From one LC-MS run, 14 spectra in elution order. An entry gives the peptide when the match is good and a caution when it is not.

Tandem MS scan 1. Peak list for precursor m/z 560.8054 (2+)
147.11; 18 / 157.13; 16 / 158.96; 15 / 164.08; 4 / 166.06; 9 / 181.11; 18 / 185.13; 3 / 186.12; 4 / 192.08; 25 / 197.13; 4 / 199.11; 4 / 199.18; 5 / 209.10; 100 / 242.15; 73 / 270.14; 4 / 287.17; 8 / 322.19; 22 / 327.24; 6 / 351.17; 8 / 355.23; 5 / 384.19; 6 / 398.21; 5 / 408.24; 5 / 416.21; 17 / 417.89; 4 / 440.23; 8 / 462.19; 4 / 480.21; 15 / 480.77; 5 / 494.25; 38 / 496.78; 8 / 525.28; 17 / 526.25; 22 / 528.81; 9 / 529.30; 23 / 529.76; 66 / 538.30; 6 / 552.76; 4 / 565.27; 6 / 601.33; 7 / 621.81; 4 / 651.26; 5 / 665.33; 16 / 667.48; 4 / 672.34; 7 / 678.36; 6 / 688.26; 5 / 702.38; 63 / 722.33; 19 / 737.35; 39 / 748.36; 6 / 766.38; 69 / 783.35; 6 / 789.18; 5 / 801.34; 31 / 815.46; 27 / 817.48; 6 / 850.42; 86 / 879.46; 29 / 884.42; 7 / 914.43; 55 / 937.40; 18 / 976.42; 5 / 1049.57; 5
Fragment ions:
| m/z | ion |
|---|---|
| 147.11 | y1 +K |
| 351.17 | y3 +GM(ox) |
| 480.21 | y4 +E |
| 665.33 | y5 +K(cam) |
| 766.38 | y6 +T |
| 879.46 | y7 +I |
| 440.23 | y7^2 |
| 496.78 | y8^2 +L |
| 1049.57 | y9 +G |
| 525.28 | y9^2 |
| 242.15 | b3 +AGL |
| 355.23 | b4 +I |
| 287.17 | y3-CH4SO |
| 416.21 | y4-CH4SO |
| 601.33 | y5-CH4SO |
| 702.38 | y6-CH4SO |
| 748.36 | y6-H2O |
| 815.46 | y7-CH4SO |
| 408.24 | y7-CH4SO^2 |
| 327.24 | a4 |
| 528.81 | precursor-CH4SO^2 |
Candidate: AGLITK(cam)EGM(ox)K (more likely than not)

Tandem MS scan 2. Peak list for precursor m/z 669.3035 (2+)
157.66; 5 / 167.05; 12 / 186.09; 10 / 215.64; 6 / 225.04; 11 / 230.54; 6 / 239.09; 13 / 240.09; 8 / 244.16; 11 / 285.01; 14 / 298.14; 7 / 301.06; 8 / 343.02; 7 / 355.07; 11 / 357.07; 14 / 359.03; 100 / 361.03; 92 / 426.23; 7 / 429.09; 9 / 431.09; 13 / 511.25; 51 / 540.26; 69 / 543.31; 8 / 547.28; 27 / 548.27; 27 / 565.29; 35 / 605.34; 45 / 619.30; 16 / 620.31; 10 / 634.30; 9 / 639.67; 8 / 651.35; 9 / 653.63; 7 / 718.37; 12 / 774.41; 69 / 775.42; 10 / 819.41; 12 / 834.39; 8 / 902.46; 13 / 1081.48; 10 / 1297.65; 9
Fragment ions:
| m/z | ion |
|---|---|
| 548.27 | y5 |
| 619.30 | y6 +A |
| 718.37 | y7 +V |
| 819.41 | y8 +T |
| 1081.48 | y10 +DM(ox) |
| 186.09 | b3 +GAG |
| 902.46 | y9-CH4SO |
Candidate: GAGADM(ox)TVAN(deam)ATNK (about even) / GAGADM(ox)TVANATN(deam)K (about even)
The doubt is over which residue is modified.
Protein's organism: Bdellovibrio bacteriovorus

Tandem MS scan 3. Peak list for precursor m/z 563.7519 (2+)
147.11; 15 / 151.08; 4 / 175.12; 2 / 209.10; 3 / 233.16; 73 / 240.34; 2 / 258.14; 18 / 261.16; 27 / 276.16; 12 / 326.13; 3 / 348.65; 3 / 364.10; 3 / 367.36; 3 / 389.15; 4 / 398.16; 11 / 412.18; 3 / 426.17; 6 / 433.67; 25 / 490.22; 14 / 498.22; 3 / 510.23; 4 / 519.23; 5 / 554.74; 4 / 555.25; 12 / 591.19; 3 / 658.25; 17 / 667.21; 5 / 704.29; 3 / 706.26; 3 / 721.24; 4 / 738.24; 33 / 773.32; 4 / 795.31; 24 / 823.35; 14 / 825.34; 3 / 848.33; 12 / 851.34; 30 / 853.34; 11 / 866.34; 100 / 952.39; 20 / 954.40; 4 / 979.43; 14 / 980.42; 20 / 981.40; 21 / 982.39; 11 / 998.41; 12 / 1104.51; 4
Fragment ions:
| m/z | ion |
|---|---|
| 147.11 | y1 +K |
| 276.16 | y2 +E |
| 498.22 | y4 +AE(na) |
| 658.25 | y5 +C(cam) |
| 795.31 | y6 +H |
| 398.16 | y6^2 |
| 866.34 | y7 +A |
| 433.67 | y7^2 |
| 979.43 | y8 +L |
| 490.22 | y8^2 |
| 261.16 | b2 +FL |
| 851.34 | b7 |
| 258.14 | y2-H2O |
| 389.15 | y6-H2O^2 |
| 848.33 | y7-H2O |
| 233.16 | a2 |
| 823.35 | a7 |
| 209.10 | internal AH |
Candidate: FLAHC(cam)AEEK with a sodium ion in place of a proton (+21.982 Da) (unlocalised) (highly likely)
Protein's organism: Bdellovibrio bacteriovorus

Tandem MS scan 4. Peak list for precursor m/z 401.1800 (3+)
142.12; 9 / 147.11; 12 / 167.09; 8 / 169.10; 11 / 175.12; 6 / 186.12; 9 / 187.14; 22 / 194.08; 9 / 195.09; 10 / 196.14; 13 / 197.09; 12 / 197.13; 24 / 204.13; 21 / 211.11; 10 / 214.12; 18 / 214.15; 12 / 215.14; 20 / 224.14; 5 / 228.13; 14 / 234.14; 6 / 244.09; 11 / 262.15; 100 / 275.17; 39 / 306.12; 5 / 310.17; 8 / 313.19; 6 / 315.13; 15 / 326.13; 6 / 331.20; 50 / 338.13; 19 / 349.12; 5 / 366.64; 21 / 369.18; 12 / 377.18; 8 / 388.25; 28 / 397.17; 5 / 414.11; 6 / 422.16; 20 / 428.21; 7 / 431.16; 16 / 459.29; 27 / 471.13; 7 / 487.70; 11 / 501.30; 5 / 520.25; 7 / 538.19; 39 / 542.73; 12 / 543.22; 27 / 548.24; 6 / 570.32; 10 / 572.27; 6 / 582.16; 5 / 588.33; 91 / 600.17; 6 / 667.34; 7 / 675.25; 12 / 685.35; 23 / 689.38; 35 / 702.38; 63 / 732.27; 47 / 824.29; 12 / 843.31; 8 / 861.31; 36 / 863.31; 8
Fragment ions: none
Candidate: not identified

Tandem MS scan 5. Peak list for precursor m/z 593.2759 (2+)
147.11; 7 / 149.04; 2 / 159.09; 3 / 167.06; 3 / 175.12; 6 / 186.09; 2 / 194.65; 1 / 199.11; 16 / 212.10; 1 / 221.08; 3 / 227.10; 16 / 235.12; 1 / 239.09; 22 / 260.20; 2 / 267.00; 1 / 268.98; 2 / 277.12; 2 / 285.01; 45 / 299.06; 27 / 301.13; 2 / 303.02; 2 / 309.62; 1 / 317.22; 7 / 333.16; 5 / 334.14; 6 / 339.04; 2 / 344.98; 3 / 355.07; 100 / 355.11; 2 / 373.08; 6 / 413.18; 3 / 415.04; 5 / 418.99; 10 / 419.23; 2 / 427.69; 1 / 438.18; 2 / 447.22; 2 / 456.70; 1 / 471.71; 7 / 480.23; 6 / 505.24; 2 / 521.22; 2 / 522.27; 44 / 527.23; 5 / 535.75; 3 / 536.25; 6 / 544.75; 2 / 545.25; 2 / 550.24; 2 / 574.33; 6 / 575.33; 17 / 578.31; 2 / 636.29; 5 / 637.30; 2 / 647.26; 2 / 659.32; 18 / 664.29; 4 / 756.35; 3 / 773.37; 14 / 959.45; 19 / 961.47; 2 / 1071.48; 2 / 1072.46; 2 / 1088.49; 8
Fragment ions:
| m/z | ion |
|---|---|
| 175.12 | y1 +R |
| 522.27 | y4 +PYS |
| 659.32 | y5 +H |
| 773.37 | y6 +N |
| 959.45 | y7 +W |
| 480.23 | y7^2 |
| 1088.49 | y8 +E |
| 544.75 | y8^2 |
| 227.10 | b2 +PE |
| 413.18 | b3 +W |
| 527.23 | b4 +N |
| 664.29 | b5 +H |
| 505.24 | y4-NH3 |
| 756.35 | y6-NH3 |
| 471.71 | y7-NH3^2 |
| 1071.48 | y8-NH3 |
| 535.75 | y8-H2O^2 |
| 647.26 | b5-NH3 |
| 199.11 | a2 |
| 636.29 | a5 |
| 159.09 | imm(W) |
| 545.25 | y8^2+i |
Candidate: PEWNHPYSR (almost certain)
Precursor error: +0.8 ppm
Backbone bonds with an ion: 6 of 8
Protein's organism: Bdellovibrio bacteriovorus

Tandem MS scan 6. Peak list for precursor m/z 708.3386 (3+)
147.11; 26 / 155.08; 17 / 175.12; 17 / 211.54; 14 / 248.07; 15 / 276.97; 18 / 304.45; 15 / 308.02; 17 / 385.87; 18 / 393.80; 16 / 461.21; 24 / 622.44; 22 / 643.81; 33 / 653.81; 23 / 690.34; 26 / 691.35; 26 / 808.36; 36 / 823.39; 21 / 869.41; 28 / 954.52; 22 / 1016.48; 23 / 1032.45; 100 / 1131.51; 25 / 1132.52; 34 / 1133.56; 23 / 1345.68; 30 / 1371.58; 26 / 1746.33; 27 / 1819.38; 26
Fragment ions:
| m/z | ion |
|---|---|
| 175.12 | y1 +R |
| 808.36 | y7 |
| 1032.45 | y9 +SH |
| 1131.51 | y10 +V |
| 869.41 | y16^2 |
Candidate: QAGQGTYATLVSHDDAFANR isolated at M+1 (highly likely)
Backbone bonds with an ion: 5 of 19
Protein's organism: Bdellovibrio bacteriovorus

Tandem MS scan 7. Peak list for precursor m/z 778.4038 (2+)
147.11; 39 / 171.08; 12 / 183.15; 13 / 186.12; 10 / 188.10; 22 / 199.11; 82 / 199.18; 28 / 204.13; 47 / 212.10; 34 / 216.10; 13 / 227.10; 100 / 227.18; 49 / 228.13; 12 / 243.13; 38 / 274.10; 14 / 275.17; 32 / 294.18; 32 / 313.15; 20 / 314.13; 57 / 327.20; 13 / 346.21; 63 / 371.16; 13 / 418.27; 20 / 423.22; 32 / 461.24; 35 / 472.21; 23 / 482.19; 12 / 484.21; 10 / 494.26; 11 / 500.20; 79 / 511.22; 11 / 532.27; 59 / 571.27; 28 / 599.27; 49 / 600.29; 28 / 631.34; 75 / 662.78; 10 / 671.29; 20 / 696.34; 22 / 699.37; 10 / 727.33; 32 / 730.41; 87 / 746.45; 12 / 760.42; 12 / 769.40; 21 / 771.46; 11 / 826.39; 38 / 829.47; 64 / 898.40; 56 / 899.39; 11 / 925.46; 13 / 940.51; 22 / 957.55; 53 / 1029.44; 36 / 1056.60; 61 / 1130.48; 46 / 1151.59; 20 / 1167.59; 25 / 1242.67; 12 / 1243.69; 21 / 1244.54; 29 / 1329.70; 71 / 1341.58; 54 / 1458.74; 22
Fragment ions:
| m/z | ion |
|---|---|
| 147.11 | y1 +K |
| 204.13 | y2 +G |
| 275.17 | y3 +A |
| 346.21 | y4 +A |
| 461.24 | y5 +D |
| 532.27 | y6 +A |
| 631.34 | y7 +V |
| 730.41 | y8 +V |
| 829.47 | y9 +V |
| 957.55 | y10 +Q |
| 1056.60 | y11 +V |
| 1242.67 | y13 +GE |
| 1329.70 | y14 +S |
| 1458.74 | y15 +E |
| 227.10 | b2 +PE |
| 314.13 | b3 +S |
| 371.16 | b4 +G |
| 500.20 | b5 +E |
| 599.27 | b6 +V |
| 727.33 | b7 +Q |
| 826.39 | b8 +V |
| 925.46 | b9 +V |
| 186.12 | y2-H2O |
| 940.51 | y10-NH3 |
| 482.19 | b5-H2O |
| 199.11 | a2 |
| 472.21 | a5 |
| 571.27 | a6 |
| 769.40 | precursor-H2O^2 |
| 228.13 | internal VQ |
| 274.10 | internal ESG |
| 327.20 | internal VQV |
Candidate: PESGEVQVVVADAAGK (almost certain)
Precursor error: +2.6 ppm
Backbone bonds with an ion: 15 of 15
Protein's organism: Bdellovibrio bacteriovorus

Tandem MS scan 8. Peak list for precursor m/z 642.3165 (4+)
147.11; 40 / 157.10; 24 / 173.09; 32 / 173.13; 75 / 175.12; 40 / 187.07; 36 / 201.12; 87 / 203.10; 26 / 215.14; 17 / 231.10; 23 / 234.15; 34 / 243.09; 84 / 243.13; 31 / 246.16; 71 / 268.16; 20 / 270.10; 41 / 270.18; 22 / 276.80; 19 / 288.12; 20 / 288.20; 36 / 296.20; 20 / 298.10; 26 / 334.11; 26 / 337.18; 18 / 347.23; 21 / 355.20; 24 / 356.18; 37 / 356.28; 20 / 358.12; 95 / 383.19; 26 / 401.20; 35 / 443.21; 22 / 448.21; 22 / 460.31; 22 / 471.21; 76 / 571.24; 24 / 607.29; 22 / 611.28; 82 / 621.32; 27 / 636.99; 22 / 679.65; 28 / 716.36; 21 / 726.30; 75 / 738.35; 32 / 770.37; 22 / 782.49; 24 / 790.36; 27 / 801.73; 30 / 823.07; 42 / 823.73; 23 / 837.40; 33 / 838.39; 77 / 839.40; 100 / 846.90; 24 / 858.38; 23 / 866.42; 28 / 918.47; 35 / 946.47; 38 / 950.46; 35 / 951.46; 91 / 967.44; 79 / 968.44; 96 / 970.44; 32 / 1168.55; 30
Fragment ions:
| m/z | ion |
|---|---|
| 147.11 | y1 +K |
| 234.15 | y2 +S |
| 347.23 | y3 +L |
| 460.31 | y4 +L |
| 946.47 | y8 |
| 950.46 | y17^2 |
| 157.10 | b2 +VG |
| 270.18 | b3 +L |
Candidate: VGLVC(cam)HPASVDENLQHSM(ox)DLLSK isolated at M+1 (highly likely)
Backbone bonds with an ion: 8 of 22
Protein's organism: Bdellovibrio bacteriovorus

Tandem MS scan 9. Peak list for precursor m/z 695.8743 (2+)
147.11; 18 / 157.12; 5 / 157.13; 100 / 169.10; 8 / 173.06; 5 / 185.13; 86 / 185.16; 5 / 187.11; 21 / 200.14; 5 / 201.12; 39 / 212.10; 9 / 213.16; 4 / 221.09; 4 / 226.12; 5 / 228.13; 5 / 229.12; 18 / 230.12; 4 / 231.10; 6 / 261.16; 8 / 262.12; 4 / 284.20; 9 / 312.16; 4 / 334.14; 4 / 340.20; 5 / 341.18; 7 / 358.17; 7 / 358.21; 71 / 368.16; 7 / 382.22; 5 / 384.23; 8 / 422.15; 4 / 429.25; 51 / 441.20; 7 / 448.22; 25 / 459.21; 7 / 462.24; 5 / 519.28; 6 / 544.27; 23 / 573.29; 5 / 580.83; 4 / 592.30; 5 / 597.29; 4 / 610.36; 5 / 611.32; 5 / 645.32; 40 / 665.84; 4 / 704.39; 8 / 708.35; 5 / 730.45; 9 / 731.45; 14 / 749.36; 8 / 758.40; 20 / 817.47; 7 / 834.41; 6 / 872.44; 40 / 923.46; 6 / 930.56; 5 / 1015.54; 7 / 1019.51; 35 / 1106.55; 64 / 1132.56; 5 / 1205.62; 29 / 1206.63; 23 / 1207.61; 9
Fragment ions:
| m/z | ion |
|---|---|
| 147.11 | y1 +K |
| 261.16 | y2 +N |
| 358.21 | y3 +P |
| 429.25 | y4 +A |
| 544.27 | y5 +D |
| 645.32 | y6 +T |
| 758.40 | y7 +L |
| 872.44 | y8 +N |
| 1106.55 | y10 +SF |
| 1205.62 | y11 +V |
| 185.13 | b2 +AI |
| 284.20 | b3 +V |
| 340.20 | y3-H2O |
| 341.18 | y3-NH3 |
| 157.13 | a2 |
| 169.10 | internal AP |
| 185.16 | internal IV-CO |
| 187.11 | internal VS |
| 200.14 | internal NL-CO |
| 212.10 | internal PN |
| 213.16 | internal IV |
| 228.13 | internal NL |
| 262.12 | internal FN |
Candidate: AIVSFNLTDAPNK isolated at M+1 (almost certain)
Backbone bonds with an ion: 10 of 12
Protein's organism: Bdellovibrio bacteriovorus

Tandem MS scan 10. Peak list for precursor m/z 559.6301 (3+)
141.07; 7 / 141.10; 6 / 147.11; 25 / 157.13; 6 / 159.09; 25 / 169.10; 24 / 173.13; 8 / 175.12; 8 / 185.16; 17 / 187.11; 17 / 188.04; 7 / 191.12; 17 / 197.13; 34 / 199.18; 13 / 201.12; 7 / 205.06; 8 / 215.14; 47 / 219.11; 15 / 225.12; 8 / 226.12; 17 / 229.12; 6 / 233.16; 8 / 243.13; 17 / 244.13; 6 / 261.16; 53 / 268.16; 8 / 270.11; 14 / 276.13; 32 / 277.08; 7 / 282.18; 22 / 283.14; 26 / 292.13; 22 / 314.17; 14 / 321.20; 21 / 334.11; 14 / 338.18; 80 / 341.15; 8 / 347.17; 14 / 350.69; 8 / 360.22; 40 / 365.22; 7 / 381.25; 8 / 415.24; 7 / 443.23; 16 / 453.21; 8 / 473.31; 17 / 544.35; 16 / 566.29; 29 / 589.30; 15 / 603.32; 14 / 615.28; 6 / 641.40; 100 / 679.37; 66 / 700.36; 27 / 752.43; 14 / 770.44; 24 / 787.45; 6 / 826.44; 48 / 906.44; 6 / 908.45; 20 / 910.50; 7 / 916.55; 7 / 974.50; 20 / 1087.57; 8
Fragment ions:
| m/z | ion |
|---|---|
| 147.11 | y1 +K |
| 261.16 | y2 +N |
| 360.22 | y3 +V |
| 473.31 | y4 +I |
| 544.35 | y5 +A |
| 641.40 | y6 +P |
| 321.20 | y6^2 |
| 770.44 | y7 +E |
| 974.50 | y9 +GM(ox) |
| 1087.57 | y10 +I |
| 243.13 | b2 +EL |
| 314.17 | b3 +A |
| 589.30 | b5 +FQ |
| 906.44 | b8 +IGM(ox) |
| 244.13 | y2-NH3 |
| 752.43 | y7-H2O |
| 910.50 | y9-CH4SO |
| 225.12 | b2-H2O |
| 443.23 | b4-H2O |
| 215.14 | a2 |
| 282.18 | internal PAI |
| 334.11 | internal GM(ox)E |
| 347.17 | internal AFQ |
| 381.25 | internal PAIV |
Candidate: ELAFQIGM(ox)EPAIVNK isolated at M+1 (almost certain)
Backbone bonds with an ion: 11 of 14
Protein's organism: Bdellovibrio bacteriovorus

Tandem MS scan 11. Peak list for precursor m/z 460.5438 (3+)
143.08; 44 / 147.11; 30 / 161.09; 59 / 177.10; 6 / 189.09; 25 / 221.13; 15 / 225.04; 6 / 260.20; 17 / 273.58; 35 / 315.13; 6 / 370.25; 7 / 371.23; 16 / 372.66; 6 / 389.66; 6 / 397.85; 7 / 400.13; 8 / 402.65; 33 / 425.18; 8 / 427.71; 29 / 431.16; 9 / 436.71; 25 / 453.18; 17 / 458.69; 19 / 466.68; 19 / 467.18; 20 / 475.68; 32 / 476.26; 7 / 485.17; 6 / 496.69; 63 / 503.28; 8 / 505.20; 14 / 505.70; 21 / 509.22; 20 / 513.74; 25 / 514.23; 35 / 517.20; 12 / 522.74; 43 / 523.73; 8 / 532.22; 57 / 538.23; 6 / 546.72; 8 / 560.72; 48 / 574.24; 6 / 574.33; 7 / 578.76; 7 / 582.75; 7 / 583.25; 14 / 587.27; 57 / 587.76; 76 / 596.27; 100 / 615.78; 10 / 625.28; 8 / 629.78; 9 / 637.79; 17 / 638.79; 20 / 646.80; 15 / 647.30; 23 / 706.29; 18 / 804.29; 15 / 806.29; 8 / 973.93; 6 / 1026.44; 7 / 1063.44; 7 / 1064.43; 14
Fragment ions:
| m/z | ion |
|---|---|
| 147.11 | y1 +K |
| 260.20 | y2 +L |
| 503.28 | y4 +DQ |
| 522.74 | y9^2 |
| 596.27 | y10^2 +F |
| 397.85 | y10^3 |
| 646.80 | y11^2 +T |
| 189.09 | b2 +ST |
| 370.25 | y3-H2O |
| 371.23 | y3-NH3 |
| 513.74 | y9-H2O^2 |
| 587.27 | y10-H2O^2 |
| 587.76 | y10-NH3^2 |
| 637.79 | y11-H2O^2 |
| 161.09 | a2 |
| 315.13 | internal ADQ |
| 647.30 | y11^2+i |
Candidate: STFGDLFADQLK with a calcium ion in place of two protons (+37.947 Da) (unlocalised) (highly likely)

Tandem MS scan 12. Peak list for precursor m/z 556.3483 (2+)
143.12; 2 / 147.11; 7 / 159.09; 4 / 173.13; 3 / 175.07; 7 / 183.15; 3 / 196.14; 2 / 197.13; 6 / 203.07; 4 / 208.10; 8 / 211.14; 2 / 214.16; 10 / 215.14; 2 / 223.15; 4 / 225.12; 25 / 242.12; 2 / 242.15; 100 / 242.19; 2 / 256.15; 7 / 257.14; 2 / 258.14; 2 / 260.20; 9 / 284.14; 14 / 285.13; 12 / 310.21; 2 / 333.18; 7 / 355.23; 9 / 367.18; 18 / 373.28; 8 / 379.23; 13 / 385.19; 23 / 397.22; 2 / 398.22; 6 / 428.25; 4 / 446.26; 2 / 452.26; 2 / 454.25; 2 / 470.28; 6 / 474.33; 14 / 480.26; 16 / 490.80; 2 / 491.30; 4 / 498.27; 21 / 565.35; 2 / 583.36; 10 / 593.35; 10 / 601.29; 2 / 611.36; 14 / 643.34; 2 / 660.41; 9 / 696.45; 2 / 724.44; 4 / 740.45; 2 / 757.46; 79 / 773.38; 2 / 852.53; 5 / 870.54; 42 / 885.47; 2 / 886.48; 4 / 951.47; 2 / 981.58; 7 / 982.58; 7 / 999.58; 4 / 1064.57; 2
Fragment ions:
| m/z | ion |
|---|---|
| 147.11 | y1 +K |
| 260.20 | y2 +L |
| 373.28 | y3 +I |
| 474.33 | y4 +T |
| 660.41 | y5 +W |
| 757.46 | y6 +P |
| 379.23 | y6^2 |
| 870.54 | y7 +L |
| 242.15 | b2 +LQ |
| 355.23 | b3 +L |
| 242.19 | y2-H2O |
| 852.53 | y7-H2O |
| 981.58 | y8-NH3 |
| 490.80 | y8-H2O^2 |
| 225.12 | b2-NH3 |
| 214.16 | a2 |
| 183.15 | internal LP-CO |
| 197.13 | internal TI-H2O |
| 211.14 | internal LP |
| 215.14 | internal TI |
| 256.15 | internal PW-CO |
| 284.14 | internal PW |
| 367.18 | internal PWT-H2O |
| 385.19 | internal PWT |
| 397.22 | internal LPW |
| 498.27 | internal LPWT |
| 611.36 | internal PWTIL |
| 159.09 | imm(W) |
| 982.58 | y8-NH3+i |
Candidate: LQLPWTILK (almost certain)
Precursor error: +1.7 ppm
Backbone bonds with an ion: 7 of 8
Protein's organism: Bdellovibrio bacteriovorus

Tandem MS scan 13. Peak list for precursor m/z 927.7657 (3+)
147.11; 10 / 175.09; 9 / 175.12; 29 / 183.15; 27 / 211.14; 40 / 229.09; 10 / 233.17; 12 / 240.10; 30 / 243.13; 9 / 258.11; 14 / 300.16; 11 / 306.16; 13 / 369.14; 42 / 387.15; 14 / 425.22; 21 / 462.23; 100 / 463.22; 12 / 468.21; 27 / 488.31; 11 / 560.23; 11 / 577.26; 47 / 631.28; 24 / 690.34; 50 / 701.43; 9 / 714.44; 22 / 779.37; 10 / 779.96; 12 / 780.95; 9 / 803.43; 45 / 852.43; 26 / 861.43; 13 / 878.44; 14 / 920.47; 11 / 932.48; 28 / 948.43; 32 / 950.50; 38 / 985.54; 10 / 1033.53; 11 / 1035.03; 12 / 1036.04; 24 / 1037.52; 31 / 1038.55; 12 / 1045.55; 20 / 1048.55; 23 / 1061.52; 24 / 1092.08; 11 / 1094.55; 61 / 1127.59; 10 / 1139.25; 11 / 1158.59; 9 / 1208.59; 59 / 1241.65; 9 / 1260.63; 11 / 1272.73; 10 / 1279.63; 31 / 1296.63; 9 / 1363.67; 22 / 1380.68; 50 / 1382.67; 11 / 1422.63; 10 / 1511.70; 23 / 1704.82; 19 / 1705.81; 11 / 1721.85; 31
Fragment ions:
| m/z | ion |
|---|---|
| 147.11 | y1 +K |
| 488.31 | y4 +EIV |
| 920.47 | y8 |
| 1048.55 | y9 +Q |
| 1422.63 | b12 |
| 306.16 | a2 |
Candidate: FWESQSQEASLEFYQM(ox)AVDEIVK isolated at M+1 (about even)

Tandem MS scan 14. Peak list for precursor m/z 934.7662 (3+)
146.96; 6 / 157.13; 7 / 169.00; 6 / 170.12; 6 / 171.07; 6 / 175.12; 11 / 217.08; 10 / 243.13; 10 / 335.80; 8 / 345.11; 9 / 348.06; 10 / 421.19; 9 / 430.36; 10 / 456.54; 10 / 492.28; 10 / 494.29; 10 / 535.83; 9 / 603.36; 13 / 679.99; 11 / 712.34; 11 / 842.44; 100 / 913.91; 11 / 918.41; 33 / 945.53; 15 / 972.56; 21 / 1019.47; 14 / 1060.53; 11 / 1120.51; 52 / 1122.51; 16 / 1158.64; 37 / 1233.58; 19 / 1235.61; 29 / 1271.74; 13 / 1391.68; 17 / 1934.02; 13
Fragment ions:
| m/z | ion |
|---|---|
| 175.12 | y1 +R |
| 918.41 | y7 |
| 1019.47 | y8 +T |
| 1120.51 | y9 +T |
| 1233.58 | y10 +L |
| 1391.68 | y12 +SA |
| 243.13 | b2 +LE |
Candidate: LESGGNEM(ox)VSEFISALTTNMTSFYR isolated at M+2 (highly likely)
Backbone bonds with an ion: 7 of 24
Protein's organism: Bdellovibrio bacteriovorus

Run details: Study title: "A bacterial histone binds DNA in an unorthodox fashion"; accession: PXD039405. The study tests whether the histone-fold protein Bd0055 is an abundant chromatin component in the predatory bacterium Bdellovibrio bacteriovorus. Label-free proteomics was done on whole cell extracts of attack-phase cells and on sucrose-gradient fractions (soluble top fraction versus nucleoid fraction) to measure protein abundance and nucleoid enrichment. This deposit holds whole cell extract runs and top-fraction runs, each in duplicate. Digestion protease: trypsin. Acquired with HCD fragmentation.